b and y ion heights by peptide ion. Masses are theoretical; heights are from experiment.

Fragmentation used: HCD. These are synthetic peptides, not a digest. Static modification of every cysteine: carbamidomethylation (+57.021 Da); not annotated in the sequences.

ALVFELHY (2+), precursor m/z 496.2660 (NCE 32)
[185.1284,91] [b2], [284.1969,9] [b3]
[319.1401,100] [y2], [354.6712,2] [y5^2]
[404.2054,4] [y6^2], [432.2242,33] [y3]
[560.3079,4] [b5], [561.2667,35] [y4]
[708.3351,93] [y5], [807.4036,65] [y6]
[920.4876,2] [y7]

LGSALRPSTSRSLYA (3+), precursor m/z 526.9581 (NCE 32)
[171.1128,7] [b2], [253.1183,2] [y2]
[258.1448,1] [b3], [569.3042,2] [y10^2]
[607.3360,1] [b12^2], [625.8462,9] [y11^2]
[661.3647,10] [y12^2], [663.8781,2] [b13^2]
[696.3675,2] [y6], [704.8808,45] [y13^2]
[733.3915,100] [y14^2], [745.4097,1] [b14^2]
[981.5000,4] [y9]

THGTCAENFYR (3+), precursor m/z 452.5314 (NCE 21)
[175.1190,12] [y1], [239.1139,7] [b2]
[243.1290,5] [y3^2], [279.1105,19] [b5^2]
[300.1505,7] [y4^2], [314.6290,22] [b6^2]
[338.1823,29] [y2], [364.6718,2] [y5^2]
[379.1503,16] [b7^2], [397.1830,9] [b4]
[400.1903,2] [y6^2], [436.1718,5] [b8^2]
[485.2507,42] [y3], [509.7060,4] [b9^2]
[557.2137,42] [b5], [599.2936,100] [y4]
[628.2508,51] [b6], [728.3362,25] [y5]
[757.2933,17] [b7], [799.3734,7] [y6]
[871.3363,8] [b8]

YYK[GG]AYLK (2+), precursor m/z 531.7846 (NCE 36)
[147.1128,100] [y1], [260.1969,48] [y2]
[327.1339,6] [b2], [423.2602,46] [y3]
[450.2529,8] [y6^2], [494.2973,62] [y4]
[569.2719,21] [b3], [640.3090,24] [b4]
[736.4352,72] [y5], [803.3723,9] [b5]
[899.4985,42] [y6]